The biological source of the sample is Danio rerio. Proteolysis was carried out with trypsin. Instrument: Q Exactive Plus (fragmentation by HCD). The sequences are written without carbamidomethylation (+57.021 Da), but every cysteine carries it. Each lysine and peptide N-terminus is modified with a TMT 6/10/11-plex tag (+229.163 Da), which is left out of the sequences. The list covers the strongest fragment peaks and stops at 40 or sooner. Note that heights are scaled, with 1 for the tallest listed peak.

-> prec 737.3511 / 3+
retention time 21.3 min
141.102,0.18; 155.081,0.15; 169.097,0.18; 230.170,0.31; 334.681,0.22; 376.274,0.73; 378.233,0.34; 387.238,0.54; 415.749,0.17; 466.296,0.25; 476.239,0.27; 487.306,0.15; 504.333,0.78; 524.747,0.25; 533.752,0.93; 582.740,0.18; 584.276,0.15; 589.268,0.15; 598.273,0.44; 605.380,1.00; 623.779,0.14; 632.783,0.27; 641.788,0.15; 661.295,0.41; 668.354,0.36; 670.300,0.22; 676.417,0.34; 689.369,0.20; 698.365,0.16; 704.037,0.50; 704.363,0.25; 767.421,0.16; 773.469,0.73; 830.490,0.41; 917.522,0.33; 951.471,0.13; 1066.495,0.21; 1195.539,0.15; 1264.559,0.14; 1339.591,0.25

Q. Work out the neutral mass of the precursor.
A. Neutral mass = 3 × (m/z − 1.00728) = 2209.031 Da.

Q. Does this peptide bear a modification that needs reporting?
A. Yes, the peptide is modified: phosphorylation on S6.

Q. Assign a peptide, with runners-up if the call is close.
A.
- VHSDVS[Phospho]DDESGPATQK [0.99]

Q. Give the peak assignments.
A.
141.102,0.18 internal PA-CO; 155.081,0.15 internal GP; 169.097,0.18 internal PA; 230.170,0.31 whole tag; 334.681,0.22 b4^2+; 376.274,0.73 y1; 378.233,0.34 y5-H2O^2+; 387.238,0.54 y5^2+; 415.749,0.17 y6^2+; 466.296,0.25 b2; 476.239,0.27 b7-H3PO4^2+; 487.306,0.15 y2-NH3; 504.333,0.78 y2; 524.747,0.25 ?; 533.752,0.93 b8-H3PO4^2+; 582.740,0.18 b8^2+; 584.276,0.15 ?; 589.268,0.15 ?; 598.273,0.44 b9-H3PO4^2+; 605.380,1.00 y3; 623.779,0.14 ?; 632.783,0.27 ?; 641.788,0.15 b10-H3PO4^2+; 661.295,0.41 ?; 668.354,0.36 b4; 670.300,0.22 b11-H3PO4^2+; 676.417,0.34 y4; 689.369,0.20 ?; 698.365,0.16 ?; 704.037,0.50 ?; 704.363,0.25 ?; 767.421,0.16 b5; 773.469,0.73 y5; 830.490,0.41 y6; 917.522,0.33 y7; 951.471,0.13 b7-H3PO4; 1066.495,0.21 b8-H3PO4; 1195.539,0.15 b9-H3PO4; 1264.559,0.14 ?; 1339.591,0.25 b11-H3PO4